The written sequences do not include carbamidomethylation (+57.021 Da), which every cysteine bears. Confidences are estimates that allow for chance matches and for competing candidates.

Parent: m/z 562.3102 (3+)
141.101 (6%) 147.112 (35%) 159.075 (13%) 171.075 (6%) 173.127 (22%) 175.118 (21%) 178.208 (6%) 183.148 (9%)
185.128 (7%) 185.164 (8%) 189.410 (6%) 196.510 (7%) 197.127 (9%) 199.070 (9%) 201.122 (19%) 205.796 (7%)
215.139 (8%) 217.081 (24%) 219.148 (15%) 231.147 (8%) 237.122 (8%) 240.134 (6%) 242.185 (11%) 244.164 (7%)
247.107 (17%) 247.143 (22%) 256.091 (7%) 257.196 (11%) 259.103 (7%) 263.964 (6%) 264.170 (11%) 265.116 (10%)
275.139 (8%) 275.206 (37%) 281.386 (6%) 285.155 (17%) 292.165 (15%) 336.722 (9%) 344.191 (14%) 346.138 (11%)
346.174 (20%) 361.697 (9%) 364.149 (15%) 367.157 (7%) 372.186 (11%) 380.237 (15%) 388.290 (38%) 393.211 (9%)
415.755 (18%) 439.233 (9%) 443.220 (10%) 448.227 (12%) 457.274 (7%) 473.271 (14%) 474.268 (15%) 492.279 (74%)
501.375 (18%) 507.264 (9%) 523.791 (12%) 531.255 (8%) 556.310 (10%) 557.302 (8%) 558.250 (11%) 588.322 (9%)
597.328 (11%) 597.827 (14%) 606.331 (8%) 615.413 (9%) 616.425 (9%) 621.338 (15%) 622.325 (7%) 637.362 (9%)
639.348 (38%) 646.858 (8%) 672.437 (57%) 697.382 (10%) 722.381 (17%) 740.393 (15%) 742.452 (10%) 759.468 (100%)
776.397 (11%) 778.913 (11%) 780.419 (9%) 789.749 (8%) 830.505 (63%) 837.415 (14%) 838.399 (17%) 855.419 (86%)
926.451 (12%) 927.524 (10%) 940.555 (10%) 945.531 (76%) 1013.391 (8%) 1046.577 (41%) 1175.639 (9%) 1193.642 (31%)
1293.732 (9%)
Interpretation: KYTVFTDASGNIIKK [99%]
Elemental formula: C77H125N19O23
Monoisotopic mass: 1683.9196 Da
Bonds covered: 14 of 14
Source protein: Putative beta-lactamase-inhibitor-like PepSY-like domain-containing protein (Fjoh_0640, A5FMA1)
Protein positions: 84-98
Precursor neutral mass: 1683.909 Da
Order not fixed by the main ion series: none
Peaks accounted for: 147.112 y(1); 275.206 y(2); 388.290 y(3); 501.375 y(4); 615.413 y(5); 672.437 y(6); 336.722 y(6)^2; 759.468 y(7); 380.237 y(7)^2; 830.505 y(8); 415.755 y(8)^2; 945.531 y(9); 473.271 y(9)^2; 1046.577 y(10); 523.791 y(10)^2; 1193.642 y(11); 597.328 y(11)^2; 646.858 y(12)^2; 697.382 y(13)^2; 778.913 y(14)^2; 292.165 b(2); 393.211 b(3); 492.279 b(4); 639.348 b(5); 740.393 b(6); 855.419 b(7); 926.451 b(8); 257.196 y(2)-H2O; 927.524 y(9)-H2O; 1175.639 y(11)-H2O; 588.322 y(11)-H2O^2; 275.139 b(2)-NH3; 474.268 b(4)-H2O; 621.338 b(5)-H2O; 622.325 b(5)-NH3; 722.381 b(6)-H2O; 361.697 b(6)-H2O^2; 837.415 b(7)-H2O; 838.399 b(7)-NH3; 264.170 a(2); 556.310 parent-H2O^3; 159.075 int(AS); 173.127 int(TV-CO); 199.070 int(TD-H2O); 201.122 int(TV); 217.081 int(TD); 219.148 int(VF-CO); 237.122 int(YT-CO); 242.185 int(IK); 247.107 int(YT-H2O); 247.143 int(VF); 259.103 int(SGN); 265.116 int(YT); 285.155 int(GNI); 346.138 int(FTD-H2O); 364.149 int(FTD); 372.186 int(SGNI); 597.827 y(11)^2 iso1

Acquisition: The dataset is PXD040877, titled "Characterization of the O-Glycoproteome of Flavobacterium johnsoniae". Source species: Flavobacterium johnsoniae UW101. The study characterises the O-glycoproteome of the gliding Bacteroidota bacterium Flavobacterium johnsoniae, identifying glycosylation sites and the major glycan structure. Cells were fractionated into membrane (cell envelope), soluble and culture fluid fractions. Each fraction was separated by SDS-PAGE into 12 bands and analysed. For digestion, trypsin was used. The spectra were recorded on Orbitrap Fusion Lumos.